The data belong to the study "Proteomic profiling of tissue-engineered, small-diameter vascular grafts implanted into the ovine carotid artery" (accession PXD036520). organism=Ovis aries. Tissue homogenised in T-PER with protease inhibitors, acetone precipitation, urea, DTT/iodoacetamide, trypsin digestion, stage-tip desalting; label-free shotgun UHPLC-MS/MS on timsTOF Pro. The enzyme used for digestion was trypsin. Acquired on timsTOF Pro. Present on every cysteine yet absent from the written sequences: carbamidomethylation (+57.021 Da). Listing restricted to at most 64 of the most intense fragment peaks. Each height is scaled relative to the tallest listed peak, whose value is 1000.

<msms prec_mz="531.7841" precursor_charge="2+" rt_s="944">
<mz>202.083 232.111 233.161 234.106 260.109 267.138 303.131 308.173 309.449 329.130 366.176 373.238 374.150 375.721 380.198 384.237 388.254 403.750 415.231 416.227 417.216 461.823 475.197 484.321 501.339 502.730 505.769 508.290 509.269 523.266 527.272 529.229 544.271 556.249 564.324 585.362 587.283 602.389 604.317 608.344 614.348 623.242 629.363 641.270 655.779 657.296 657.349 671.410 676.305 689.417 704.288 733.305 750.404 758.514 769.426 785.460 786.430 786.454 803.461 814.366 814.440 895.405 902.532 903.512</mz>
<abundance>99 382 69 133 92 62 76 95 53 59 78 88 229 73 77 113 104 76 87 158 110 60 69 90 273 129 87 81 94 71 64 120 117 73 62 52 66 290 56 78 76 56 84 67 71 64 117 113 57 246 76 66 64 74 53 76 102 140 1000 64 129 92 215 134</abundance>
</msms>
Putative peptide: CVNSTLQIK
Confidence: secure
Mass error: -0.3 ppm; Matched intensity: 47%; Cleavages seen: 6 of 8; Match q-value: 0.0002
Peak assignments:
internal-NS	202.083
a2	232.111
b2	260.109
internal-NST	303.131
b3	374.150
y3	388.254
y4	501.339
precursor-NH3++	523.266
y5-NH3	585.362
y5	602.389
b6-H2O	657.296
y6-H2O	671.410
y6	689.417
y7-H2O	785.460
y7-NH3	786.430
y7	803.461
y8	902.532